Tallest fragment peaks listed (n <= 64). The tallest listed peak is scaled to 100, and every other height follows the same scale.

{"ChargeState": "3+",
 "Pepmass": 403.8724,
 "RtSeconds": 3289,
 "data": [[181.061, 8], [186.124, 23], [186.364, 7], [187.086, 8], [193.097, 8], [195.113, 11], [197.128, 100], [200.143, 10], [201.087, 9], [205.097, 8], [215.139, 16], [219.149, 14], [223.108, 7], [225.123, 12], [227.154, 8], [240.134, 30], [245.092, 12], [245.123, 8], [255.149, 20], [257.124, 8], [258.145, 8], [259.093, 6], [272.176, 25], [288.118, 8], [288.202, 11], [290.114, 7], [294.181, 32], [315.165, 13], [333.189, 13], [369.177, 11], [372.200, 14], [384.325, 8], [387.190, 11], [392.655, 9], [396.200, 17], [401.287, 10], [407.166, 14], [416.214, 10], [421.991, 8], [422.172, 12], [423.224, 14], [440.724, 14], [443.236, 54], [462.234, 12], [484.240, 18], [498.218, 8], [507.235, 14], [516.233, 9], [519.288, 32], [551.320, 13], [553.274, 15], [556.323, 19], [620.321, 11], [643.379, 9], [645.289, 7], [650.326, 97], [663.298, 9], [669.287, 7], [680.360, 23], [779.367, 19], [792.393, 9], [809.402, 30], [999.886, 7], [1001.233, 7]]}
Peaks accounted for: y2 294.181 | y3 423.224 | y4 551.320 | y5 680.360 | y6 809.402 | y7 2+ 440.724 | y8 2+ 484.240 | y6-H2O 2+ 396.200 | b2-H2O 225.123 | a2 215.139
First choice: ELSAEEKEFK
Reliability: 0.99
Not ruled out: none found
Calculated mass: 1208.5925 Da | Precursor mass error: +2.4 ppm | Matched intensity: 18% | Protein match: Type III restriction system endonuclease, putative (CT1161, Q8KD93) | Protein positions: 732-741 | Species: Chlorobaculum tepidum | Observed mass: 1208.595 Da | Order not shown by the fragments: E1-L2, F9-K10
Likely also present: VFGKEPGYASR (3+, m/z 404.21): y3 333.189 | y5 553.274 | y6 650.326 | y7 779.367

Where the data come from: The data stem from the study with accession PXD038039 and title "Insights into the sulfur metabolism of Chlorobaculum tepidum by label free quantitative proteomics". The sample comes from Chlorobaculum tepidum TLS. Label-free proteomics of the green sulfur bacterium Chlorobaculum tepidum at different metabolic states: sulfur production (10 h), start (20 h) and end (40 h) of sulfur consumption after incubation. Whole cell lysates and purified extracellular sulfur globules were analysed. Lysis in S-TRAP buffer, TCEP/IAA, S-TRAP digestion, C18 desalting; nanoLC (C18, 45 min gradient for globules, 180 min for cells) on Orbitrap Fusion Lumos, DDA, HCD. Sample conditions: material: whole cell lysate; time: 40 hours post incubation. The digest was prepared with trypsin. Acquired with HCD fragmentation.